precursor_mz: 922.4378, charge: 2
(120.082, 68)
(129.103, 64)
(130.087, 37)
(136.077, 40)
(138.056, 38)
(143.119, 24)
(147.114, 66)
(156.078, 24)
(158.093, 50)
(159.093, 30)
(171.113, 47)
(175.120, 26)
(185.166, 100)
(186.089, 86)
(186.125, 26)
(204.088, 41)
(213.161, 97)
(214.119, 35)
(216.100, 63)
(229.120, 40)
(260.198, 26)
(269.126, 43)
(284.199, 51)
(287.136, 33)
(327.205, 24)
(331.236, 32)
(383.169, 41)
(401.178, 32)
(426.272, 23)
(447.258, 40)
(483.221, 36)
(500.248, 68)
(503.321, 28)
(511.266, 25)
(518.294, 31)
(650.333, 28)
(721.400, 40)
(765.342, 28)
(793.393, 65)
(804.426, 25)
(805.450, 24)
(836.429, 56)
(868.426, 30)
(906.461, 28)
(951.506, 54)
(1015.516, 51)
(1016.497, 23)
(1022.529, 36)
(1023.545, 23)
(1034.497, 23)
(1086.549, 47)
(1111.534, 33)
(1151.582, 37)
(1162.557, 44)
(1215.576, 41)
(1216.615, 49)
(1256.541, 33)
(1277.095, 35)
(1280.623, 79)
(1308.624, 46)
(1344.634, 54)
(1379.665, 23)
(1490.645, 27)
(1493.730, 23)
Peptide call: NATNVEEAFM(+15.99)AM(+15.99)TAAIK [near certain, 99%]
Error: +6.4 ppm | Cleavages seen: 12 of 16 | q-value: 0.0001 | Observed mass: 1842.861 Da
Peaks accounted for:
(120.082, 68) [immonium F]
(129.103, 64) [y1-H2O]
(130.087, 37) [y1-NH3]
(136.077, 40) [n/a]
(138.056, 38) [n/a]
(143.119, 24) [n/a]
(147.114, 66) [y1]
(156.078, 24) [n/a]
(158.093, 50) [a2]
(159.093, 30) [n/a]
(171.113, 47) [n/a]
(175.120, 26) [n/a]
(185.166, 100) [n/a]
(186.089, 86) [b2]
(186.125, 26) [n/a]
(204.088, 41) [n/a]
(213.161, 97) [n/a]
(214.119, 35) [n/a]
(216.100, 63) [n/a]
(229.120, 40) [n/a]
(260.198, 26) [y2]
(269.126, 43) [b3-H2O]
(284.199, 51) [n/a]
(287.136, 33) [b3]
(327.205, 24) [n/a]
(331.236, 32) [y3]
(383.169, 41) [b4-H2O]
(401.178, 32) [b4]
(426.272, 23) [n/a]
(447.258, 40) [n/a]
(483.221, 36) [b5-NH3]
(500.248, 68) [b5]
(503.321, 28) [y5]
(511.266, 25) [n/a]
(518.294, 31) [n/a]
(650.333, 28) [n/a]
(721.400, 40) [y7]
(765.342, 28) [n/a]
(793.393, 65) [n/a]
(804.426, 25) [n/a]
(805.450, 24) [n/a]
(836.429, 56) [n/a]
(868.426, 30) [y8]
(906.461, 28) [n/a]
(951.506, 54) [y9-CH4SO]
(1015.516, 51) [n/a]
(1016.497, 23) [n/a]
(1022.529, 36) [n/a]
(1023.545, 23) [n/a]
(1034.497, 23) [n/a]
(1086.549, 47) [y10]
(1111.534, 33) [n/a]
(1151.582, 37) [y11-CH4SO]
(1162.557, 44) [n/a]
(1215.576, 41) [y11]
(1216.615, 49) [n/a]
(1256.541, 33) [n/a]
(1277.095, 35) [n/a]
(1280.623, 79) [y12-CH4SO]
(1308.624, 46) [n/a]
(1344.634, 54) [y12]
(1379.665, 23) [n/a]
(1490.645, 27) [n/a]
(1493.730, 23) [y14-CH4SO]

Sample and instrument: Source species: Arabidopsis thaliana. enzyme=trypsin. Mass spectrometer: Q Exactive.